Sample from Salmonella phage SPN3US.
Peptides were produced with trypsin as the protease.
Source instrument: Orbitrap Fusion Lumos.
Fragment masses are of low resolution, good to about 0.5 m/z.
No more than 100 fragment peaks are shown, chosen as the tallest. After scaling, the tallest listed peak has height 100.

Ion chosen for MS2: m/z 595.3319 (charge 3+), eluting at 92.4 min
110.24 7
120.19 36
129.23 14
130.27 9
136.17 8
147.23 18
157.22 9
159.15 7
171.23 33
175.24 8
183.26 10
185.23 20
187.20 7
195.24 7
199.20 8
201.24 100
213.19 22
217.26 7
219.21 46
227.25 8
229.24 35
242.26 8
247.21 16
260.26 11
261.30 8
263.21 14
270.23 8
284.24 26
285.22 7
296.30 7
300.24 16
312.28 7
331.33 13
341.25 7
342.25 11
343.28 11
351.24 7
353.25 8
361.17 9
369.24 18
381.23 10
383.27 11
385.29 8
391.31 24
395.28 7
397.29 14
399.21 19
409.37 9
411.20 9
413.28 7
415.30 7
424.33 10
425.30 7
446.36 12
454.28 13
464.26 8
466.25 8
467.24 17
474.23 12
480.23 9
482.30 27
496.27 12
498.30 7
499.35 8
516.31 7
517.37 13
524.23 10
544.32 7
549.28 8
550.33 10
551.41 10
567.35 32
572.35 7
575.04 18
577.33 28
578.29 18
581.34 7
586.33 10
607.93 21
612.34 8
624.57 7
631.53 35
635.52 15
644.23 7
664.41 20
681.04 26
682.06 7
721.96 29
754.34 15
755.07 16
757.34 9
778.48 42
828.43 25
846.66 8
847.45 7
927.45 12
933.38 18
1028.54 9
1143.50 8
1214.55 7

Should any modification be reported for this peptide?
None.

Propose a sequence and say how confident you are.
DILDLADTVSELRPVK (firm)

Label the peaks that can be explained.
129.23	y1-H2O+
147.23	y1+
201.24	a2+
229.24	b2+
342.25	b3+
464.26	y8++
499.35	y4+
572.35	y10++
607.93	y11++
612.34	y5+
664.41	y12++
778.48	y14++
828.43	y7+
927.45	y8+
1028.54	y9+

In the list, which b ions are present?
b2 and b3.